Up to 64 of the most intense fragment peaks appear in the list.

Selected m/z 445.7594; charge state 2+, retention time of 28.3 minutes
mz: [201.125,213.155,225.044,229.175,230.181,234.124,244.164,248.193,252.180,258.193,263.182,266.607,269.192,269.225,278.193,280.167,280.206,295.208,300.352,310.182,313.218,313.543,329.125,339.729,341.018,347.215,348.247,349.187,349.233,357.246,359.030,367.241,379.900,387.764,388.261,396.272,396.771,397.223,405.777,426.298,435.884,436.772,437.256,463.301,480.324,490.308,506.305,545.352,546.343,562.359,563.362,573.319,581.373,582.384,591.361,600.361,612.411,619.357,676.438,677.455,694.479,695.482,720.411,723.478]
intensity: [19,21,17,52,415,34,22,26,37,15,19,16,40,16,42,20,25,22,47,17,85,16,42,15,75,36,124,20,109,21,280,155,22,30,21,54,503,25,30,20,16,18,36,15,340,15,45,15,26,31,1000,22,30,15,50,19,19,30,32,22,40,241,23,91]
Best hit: PK[+4.0251]T[+79.9663]ISVR[+6.0201] [0.99]
Modified residues: a SILAC label on K2, phosphorylation on T3 and a heavy SILAC label on R7 | Theoretical neutral mass: 889.5032 Da | Bonds covered: 4 of 6 | Source protein: Moesin (MSN, P26038) | Position in protein: 2-8 | Protein's organism: Homo sapiens
Ions assigned: [(201.125, "int. IS"), (213.155, "b2-NH3+"), (230.181, "b2+"), (263.182, "y2-NH3+"), (280.206, "y2+"), (313.218, "b3-H3PO4+"), (348.247, "y6-H3PO4++"), (349.233, "y3-H2O+"), (367.241, "y3+"), (396.771, "precursor-H3PO4++"), (426.298, "b4-H3PO4+"), (463.301, "y4-NH3+"), (480.324, "y4+"), (563.362, "y5-H3PO4+"), (612.411, "b6-H3PO4+"), (695.482, "y6-H3PO4+")]

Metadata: Derived from Homo sapiens. Conditions of this sample: strain: Jurkat (CD22BBz CAR clone) co-incubated with NALM6; material: cells; time: 15 min co-incubation; extract: phosphopeptides (TiO2 and Fe-NTA enrichment); fraction: high pH fraction 11. The proteins were cleaved with trypsin. Precursors were fragmented using HCD; instrument: Q Exactive HF-X.